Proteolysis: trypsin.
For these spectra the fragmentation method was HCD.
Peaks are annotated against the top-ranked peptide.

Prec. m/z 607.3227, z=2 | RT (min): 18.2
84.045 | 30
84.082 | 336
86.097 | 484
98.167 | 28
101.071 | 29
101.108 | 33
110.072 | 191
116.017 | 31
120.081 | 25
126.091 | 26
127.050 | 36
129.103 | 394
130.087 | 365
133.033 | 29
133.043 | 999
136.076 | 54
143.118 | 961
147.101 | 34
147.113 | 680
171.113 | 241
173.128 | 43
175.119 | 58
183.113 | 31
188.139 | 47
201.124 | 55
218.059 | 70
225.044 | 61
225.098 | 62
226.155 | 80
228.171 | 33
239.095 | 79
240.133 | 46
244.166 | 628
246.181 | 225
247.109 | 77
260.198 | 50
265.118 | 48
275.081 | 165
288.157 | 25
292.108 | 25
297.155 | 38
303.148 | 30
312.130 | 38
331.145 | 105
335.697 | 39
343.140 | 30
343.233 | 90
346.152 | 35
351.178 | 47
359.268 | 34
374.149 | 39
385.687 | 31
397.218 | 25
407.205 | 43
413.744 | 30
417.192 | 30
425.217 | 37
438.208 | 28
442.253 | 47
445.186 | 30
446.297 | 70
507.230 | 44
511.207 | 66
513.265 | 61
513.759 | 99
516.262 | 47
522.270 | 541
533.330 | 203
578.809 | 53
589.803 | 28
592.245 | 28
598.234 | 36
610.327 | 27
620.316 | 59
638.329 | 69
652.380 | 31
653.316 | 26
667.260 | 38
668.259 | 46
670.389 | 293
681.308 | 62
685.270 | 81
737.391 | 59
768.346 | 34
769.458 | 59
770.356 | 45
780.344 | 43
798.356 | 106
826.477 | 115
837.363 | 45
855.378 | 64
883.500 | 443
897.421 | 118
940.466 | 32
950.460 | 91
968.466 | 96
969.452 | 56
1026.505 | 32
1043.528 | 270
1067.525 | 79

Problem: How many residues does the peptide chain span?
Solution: Its length is 12 residues.

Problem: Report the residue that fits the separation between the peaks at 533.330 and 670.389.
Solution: The gap comes to 137.059. The residue that fits is histidine (H), residue mass 137.059.

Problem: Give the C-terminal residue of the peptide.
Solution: That is lysine (K).

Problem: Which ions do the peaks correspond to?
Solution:
147.113: y1
246.181: y2
359.268: y3
446.297: y4
533.330: y5
670.389: y6
335.697: y6^2+
769.458: y7
826.477: y8
413.744: y8^2+
883.500: y9
442.253: y9^2+
1043.528: y10
522.270: y10^2+
578.809: y11^2+
171.113: b2
331.145: b3
445.186: b5
681.308: b7
768.346: b8
855.378: b9
968.466: b10
1067.525: b11
129.103: y1-H2O
130.087: y1-NH3
228.171: y2-H2O
652.380: y6-H2O
1026.505: y10-NH3
513.265: y10-H2O^2+
513.759: y10-NH3^2+
837.363: b9-H2O
950.460: b10-H2O
143.118: a2
303.148: a3
417.192: a5
653.316: a7
940.466: a10
173.128: SI-CO internal
183.113: SI-H2O internal
201.124: SI internal
218.059: C(+57.02)G internal
225.098: HS internal
275.081: C(+57.02)GG internal
288.157: SSI internal
312.130: HSS internal
351.178: GGVH internal
374.149: C(+57.02)GGV internal
425.217: HSSI internal
84.082: Imm-K-NH3
86.097: Imm-L/I
101.108: Imm-K
110.072: Imm-H
133.043: Imm-C(cam)

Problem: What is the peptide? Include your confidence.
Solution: {"GLC(+57.02)GGVHSSIVK": "secure"}

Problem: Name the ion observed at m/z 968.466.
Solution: The ion b10 accounts for m/z 968.466: the first 10 residues (GLCGGVHSSI), charge 1+.

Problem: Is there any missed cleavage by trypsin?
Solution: No site was missed.

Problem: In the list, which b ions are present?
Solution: b2, b3, b5, b7, b8, b9, b10 and b11.